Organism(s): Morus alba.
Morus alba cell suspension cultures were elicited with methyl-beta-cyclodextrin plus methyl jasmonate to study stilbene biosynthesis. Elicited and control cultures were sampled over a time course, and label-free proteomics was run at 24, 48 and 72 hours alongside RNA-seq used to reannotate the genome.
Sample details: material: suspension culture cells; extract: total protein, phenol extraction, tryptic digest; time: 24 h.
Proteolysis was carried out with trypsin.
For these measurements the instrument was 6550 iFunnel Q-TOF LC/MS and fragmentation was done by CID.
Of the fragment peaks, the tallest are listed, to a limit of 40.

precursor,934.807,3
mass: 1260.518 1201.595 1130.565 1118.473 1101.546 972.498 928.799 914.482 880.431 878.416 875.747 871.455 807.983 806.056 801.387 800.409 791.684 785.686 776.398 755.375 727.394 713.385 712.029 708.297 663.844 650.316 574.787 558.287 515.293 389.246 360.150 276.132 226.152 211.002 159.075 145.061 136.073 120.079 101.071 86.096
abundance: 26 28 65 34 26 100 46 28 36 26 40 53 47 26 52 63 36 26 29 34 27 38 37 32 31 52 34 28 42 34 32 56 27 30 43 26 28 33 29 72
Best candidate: DKYSGVTYADLFQLASATAIEEAGGPK - 0.90
PTMs: none; Chemical formula: C125H192N30O43; Backbone bonds with an ion: 9 of 26; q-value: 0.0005; Protein: L-ascorbate peroxidase (L484_013363, W9QYX9); Measured neutral mass: 2801.399 Da; Residues whose order the peaks leave open: D1-G5, T7-L14, I20-E21, E22-K27
Fragment assignments:
  972.498 y10
  86.096 imm. L/I
  1130.565 y12
  800.409 y8
  276.132 b5^2+
  871.455 y9
  650.316 b6
  801.387 b14^2+
  928.799 p-H2O^3+
  159.075 internal AS
  880.431 b16^2+
  120.079 imm. F
  101.071 imm. Q
  136.073 imm. Y
  558.287 y6
  1201.595 y13
  145.061 internal SG